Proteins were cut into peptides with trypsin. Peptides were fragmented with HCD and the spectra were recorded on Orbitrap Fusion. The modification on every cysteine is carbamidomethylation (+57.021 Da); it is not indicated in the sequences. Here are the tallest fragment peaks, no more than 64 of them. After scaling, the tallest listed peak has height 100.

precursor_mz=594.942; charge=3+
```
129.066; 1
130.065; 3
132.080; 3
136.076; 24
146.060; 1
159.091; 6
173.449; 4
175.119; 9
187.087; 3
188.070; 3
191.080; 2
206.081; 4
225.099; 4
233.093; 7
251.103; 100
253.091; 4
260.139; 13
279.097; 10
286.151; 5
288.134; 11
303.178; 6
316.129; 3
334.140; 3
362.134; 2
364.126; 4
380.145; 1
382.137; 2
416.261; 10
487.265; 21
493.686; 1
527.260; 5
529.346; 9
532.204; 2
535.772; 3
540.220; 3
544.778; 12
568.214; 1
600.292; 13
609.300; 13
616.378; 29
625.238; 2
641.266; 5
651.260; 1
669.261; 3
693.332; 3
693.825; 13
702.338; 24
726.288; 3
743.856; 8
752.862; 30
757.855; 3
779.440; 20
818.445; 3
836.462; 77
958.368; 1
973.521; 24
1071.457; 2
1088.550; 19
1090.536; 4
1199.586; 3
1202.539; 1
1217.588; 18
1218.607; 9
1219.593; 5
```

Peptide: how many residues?
Peptide length = 14 residues.

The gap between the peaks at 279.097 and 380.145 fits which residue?
The gap comes to 101.048. The residue that fits is threonine (T), residue mass 101.048.

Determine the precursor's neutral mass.
1781.804 Da, which is the difference m/z − 1.00728 multiplied by 3.

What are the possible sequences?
{"DYTWEDHGYSLIQR": 0.99}

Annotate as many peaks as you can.
251.103  a2
836.462  y7
752.862  y12^2
616.378  y5
973.521  y8
702.338  y11^2
136.076  imm(Y)
487.265  y8^2
779.440  y6
1088.550  y9
1217.588  y10
609.300  y10^2
260.139  int(TW-CO)
600.292  y10-H2O^2
693.825  y11-NH3^2
544.778  y9^2
288.134  int(TW)
416.261  y3
279.097  b2
529.346  y4
175.119  y1
743.856  y12-H2O^2
159.091  imm(W)
303.178  y2
286.151  y2-NH3
253.091  int(DH)
364.126  int(EDH-H2O)
225.099  int(DH-CO)
316.129  int(WE)
535.772  y9-H2O^2
1199.586  y10-H2O
693.332  y11-H2O^2
818.445  y7-H2O
382.137  int(EDH)
532.204  int(TWED)
362.134  b3-H2O
493.686  b8-H2O^2
380.145  b3
568.214  int(WEDH)

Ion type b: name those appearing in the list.
b2 and b3.